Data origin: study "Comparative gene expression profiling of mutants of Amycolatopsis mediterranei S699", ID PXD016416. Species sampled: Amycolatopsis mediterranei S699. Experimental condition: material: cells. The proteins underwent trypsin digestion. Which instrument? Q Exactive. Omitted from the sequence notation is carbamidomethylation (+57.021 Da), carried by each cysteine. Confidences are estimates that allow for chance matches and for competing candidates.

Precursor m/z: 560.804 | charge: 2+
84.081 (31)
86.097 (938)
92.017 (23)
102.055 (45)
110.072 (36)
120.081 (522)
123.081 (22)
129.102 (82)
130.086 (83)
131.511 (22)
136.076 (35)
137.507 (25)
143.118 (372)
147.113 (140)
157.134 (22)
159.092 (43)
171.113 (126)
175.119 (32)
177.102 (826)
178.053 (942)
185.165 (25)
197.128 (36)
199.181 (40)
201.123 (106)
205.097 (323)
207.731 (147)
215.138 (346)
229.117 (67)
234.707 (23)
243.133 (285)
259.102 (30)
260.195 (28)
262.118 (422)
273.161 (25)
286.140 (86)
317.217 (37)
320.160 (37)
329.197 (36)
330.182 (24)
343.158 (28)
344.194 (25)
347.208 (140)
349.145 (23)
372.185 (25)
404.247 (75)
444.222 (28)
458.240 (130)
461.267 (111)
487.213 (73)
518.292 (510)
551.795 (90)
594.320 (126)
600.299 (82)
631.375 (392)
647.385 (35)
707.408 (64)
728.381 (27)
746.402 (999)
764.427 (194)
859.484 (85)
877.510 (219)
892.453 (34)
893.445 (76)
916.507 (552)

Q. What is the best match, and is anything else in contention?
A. GFGIDIGGSGIK [confident]

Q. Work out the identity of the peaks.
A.
746.40,y8
86.10,immonium L/I
177.10,a2
916.51,y10
120.08,immonium F
518.29,y6
262.12,b3
631.38,y7
143.12,internal GI-28
205.10,b2
147.11,y1
171.11,internal GI
461.27,y5
201.12,internal ID-28
551.80,precursor-18^2
286.14,internal GID
859.48,y9
130.09,y1-17
129.10,y1-18
404.25,y4
229.12,internal ID
317.22,y3
84.08,immonium K-17
259.10,internal GGSG
260.20,y2
343.16,internal DIGG

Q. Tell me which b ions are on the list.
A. b2 and b3.

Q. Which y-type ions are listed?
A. y1, y2, y3, y4, y5, y6, y7, y8, y9 and y10.